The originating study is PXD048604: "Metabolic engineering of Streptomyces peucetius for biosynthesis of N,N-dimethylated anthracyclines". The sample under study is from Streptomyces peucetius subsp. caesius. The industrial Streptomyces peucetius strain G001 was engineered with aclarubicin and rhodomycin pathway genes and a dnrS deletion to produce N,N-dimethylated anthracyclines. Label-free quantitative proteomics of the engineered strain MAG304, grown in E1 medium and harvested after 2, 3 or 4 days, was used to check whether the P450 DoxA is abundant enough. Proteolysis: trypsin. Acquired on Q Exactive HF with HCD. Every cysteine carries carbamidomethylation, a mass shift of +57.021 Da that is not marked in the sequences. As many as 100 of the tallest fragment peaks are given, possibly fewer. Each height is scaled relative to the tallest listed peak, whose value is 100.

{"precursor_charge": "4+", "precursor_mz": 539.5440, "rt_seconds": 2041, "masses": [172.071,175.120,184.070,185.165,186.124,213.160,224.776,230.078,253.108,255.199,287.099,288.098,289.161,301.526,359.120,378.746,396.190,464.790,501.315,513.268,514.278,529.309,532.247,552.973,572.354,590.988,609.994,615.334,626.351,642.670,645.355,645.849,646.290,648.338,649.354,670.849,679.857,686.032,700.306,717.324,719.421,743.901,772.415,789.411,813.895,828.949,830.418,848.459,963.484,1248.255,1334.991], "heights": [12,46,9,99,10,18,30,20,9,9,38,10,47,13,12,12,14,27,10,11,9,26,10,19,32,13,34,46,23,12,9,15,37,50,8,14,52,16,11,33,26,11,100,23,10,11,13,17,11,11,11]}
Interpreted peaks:
175.120 y1
378.746 y7²⁺
464.790 y9²⁺
529.309 y10²⁺
615.334 y12²⁺
679.857 y13²⁺
743.901 y14²⁺
772.415 y15²⁺
828.949 y16²⁺
552.973 y16³⁺
590.988 y17³⁺
609.994 y18³⁺
648.338 y19³⁺
686.032 y20³⁺
213.160 b2
670.849 y13-H2O²⁺
963.484 y19-NH3²⁺
185.165 a2
172.071 int(GN)
186.124 int(GK)
287.099 int(DGN)
Interpretation: VLDGNLGKEGDEATGVAVVRR (prob. 99%)
Mods: none
Chemical formula: C90H155N29O32
Monoisotopic mass: 2154.1393 Da
Mass error: +3.5 ppm
Bond coverage: 13 of 20
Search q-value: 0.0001
Residues whose order the peaks leave open: G10-D11, A13-T14, G15-R20